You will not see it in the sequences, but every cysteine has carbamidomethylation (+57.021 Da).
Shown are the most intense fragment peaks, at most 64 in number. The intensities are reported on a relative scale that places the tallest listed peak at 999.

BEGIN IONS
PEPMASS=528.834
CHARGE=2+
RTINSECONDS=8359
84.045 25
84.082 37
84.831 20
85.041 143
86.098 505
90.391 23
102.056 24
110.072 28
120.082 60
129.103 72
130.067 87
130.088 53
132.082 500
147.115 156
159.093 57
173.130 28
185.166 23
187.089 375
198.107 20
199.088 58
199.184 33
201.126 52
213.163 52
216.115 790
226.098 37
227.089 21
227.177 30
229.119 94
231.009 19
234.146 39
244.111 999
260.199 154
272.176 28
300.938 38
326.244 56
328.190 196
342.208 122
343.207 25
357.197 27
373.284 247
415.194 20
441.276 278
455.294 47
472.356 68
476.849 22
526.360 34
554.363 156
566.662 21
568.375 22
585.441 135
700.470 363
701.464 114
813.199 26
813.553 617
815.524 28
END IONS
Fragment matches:
y1 +K	147.115
y2 +L	260.199
y3 +L	373.284
y4 +V	472.356
y5 +L	585.441
y6 +D	700.470
y7 +L	813.553
b2 +GW	244.111
b3 +L	357.197
y1-H2O	129.103
y1-NH3	130.088
b2-H2O	226.098
a2	216.115
int. LV-CO	185.166
int. LL-CO	199.184
int. LV	213.163
int. LL	227.177
int. DLV	328.190
int. LDL	342.208
int. LDLV	441.276
immonium K-NH3	84.082
immonium L/I	86.098
immonium W	159.093
Possible identities:
- GWLDLVLLK [very high]
Chemical formula: C52H85N11O12
Share of listed intensity explained: 69%
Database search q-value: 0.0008
Protein: Adenylosuccinate synthetase isozyme 2 (ADSS2, P30520)
Residues: 339-347
Taxon: Homo sapiens
Measured neutral mass: 1055.653 Da
Order not fixed by the main ion series: G1-W2

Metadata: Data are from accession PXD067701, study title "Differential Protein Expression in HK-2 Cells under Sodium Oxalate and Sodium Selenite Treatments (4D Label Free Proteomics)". Derived from Homo sapiens. Human proximal tubular HK-2 cells were exposed to sodium oxalate (with sodium selenite also studied) to investigate oxalate-induced injury and ferroptosis by label-free proteomics. These runs hold untreated HK-2 cells and sodium oxalate-treated cells, three replicates each. Recorded for this sample: strain: HK-2; material: cells; treatment: sodium oxalate. Enzyme: trypsin. Fragmentation by HCD; spectra measured on Q Exactive.